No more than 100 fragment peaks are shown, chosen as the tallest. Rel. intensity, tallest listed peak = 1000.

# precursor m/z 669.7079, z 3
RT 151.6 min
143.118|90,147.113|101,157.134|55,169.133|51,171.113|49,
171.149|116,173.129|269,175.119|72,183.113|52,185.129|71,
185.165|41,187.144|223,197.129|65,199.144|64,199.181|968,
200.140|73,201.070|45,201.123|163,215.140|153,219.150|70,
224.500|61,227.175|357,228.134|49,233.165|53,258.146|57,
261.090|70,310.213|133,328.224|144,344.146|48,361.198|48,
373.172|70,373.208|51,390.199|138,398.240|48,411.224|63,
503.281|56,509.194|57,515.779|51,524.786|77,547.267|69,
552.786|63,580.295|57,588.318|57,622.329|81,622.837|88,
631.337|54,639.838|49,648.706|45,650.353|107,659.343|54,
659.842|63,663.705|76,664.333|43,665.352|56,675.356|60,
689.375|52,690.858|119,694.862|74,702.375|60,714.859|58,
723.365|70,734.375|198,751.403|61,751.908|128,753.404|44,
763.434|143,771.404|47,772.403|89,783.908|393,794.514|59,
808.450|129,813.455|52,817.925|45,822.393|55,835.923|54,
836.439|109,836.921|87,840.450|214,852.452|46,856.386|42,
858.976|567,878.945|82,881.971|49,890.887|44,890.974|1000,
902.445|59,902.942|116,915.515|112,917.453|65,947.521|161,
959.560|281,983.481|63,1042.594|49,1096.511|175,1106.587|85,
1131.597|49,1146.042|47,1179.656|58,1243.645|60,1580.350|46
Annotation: 147.113 [y1], 390.199 [y3], 503.281 [y4], 650.353 [y5], 763.434 [y6], 959.560 [y8], 1106.587 [y9], 1243.645 [y10], 622.329 [y10++], 690.858 [y11++], 734.375 [y12++], 783.908 [y13++], 840.450 [y14++], 890.974 [y15++], 947.521 [y16++], 227.175 [b2], 328.224 [b3], 524.786 [b9++], 622.837 [b11++], 258.146 [y2-H2O], 373.172 [y3-NH3], 1042.594 [y9-CH4SO], 1179.656 [y10-CH4SO], 702.375 [y12-CH4SO++], 751.908 [y13-CH4SO++], 808.450 [y14-CH4SO++], 858.976 [y15-CH4SO++], 881.971 [y15-H2O++], 915.515 [y16-CH4SO++], 310.213 [b3-H2O], 515.779 [b9-H2O++], 199.181 [a2], 663.705 [p-H2O+++], 169.133 [internal PV-CO], 187.144 [internal LT-CO], 197.129 [internal PV], 200.140 [internal LN-CO], 215.140 [internal LT], 228.134 [internal LN], 509.194 [internal SHHM(+15.99)]
Best match: LLTLVSHHM(+15.99)PVLFLNEK (99%)
Formula: C93H151N23O24S; Calculated mass: 2006.1023 Da; Precursor error: -0.2 ppm; Backbone bonds with an ion: 14 of 16; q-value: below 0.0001; From protein: Probable DNA mismatch repair protein Msh6 (Msh6, Q9VUM0); Taxon: Drosophila melanogaster; Neutral mass: 2006.102 Da; Residues whose order the peaks leave open: P10-V11, N15-E16

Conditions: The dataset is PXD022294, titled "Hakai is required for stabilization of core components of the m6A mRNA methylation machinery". Source organism: Drosophila melanogaster. Sample details: strain: S2R+; material: cells; genotype: control knockdown (lacZ dsRNA). The protease used was trypsin. Instrument used: Q Exactive Plus. Fragmentation used: HCD.